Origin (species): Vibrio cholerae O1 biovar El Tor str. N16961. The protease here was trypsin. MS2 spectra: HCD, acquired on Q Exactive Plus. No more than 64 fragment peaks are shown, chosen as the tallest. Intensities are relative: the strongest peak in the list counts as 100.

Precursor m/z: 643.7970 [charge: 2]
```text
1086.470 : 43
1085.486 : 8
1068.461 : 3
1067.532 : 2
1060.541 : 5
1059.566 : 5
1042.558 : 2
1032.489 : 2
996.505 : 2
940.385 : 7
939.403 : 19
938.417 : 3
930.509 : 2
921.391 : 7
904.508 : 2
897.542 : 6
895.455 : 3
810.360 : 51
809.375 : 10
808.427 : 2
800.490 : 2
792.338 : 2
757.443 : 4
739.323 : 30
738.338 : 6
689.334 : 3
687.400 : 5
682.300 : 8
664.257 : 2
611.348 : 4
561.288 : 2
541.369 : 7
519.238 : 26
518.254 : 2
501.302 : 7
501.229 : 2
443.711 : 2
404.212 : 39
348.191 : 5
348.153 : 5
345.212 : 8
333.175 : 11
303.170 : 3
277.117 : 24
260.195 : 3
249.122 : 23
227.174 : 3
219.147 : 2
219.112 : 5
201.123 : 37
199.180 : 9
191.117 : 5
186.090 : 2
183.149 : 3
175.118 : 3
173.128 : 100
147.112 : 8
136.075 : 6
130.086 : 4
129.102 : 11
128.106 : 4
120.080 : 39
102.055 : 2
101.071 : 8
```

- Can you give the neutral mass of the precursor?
  M = (m/z − 1.00728) × 2 = 1285.579 Da.

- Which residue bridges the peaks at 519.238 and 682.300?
  The gap amounts to 163.062; the matching residue is tyrosine (Y) at residue mass 163.063.

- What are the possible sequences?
  - TVFEAGYN(+0.98)AGEK, 99%

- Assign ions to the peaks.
  m/z 102.06: E immonium
m/z 120.08: F immonium
m/z 129.10: y1-H2O
m/z 130.09: y1-NH3
m/z 136.08: Y immonium
m/z 147.11: y1
m/z 173.13: a2
m/z 201.12: b2
m/z 249.12: internal-FE-CO
m/z 277.12: internal-FE
m/z 333.18: y3
m/z 348.15: internal-FEA
m/z 348.19: b3
m/z 404.21: y4
m/z 501.23: y5-H2O
m/z 519.24: y5
m/z 682.30: y6
m/z 739.32: y7
m/z 810.36: y8
m/z 921.39: y9-H2O
m/z 939.40: y9
m/z 1068.46: y10-H2O
m/z 1086.47: y10

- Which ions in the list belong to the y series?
  y1, y3, y4, y5, y6, y7, y8, y9 and y10.

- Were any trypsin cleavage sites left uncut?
  Zero missed sites.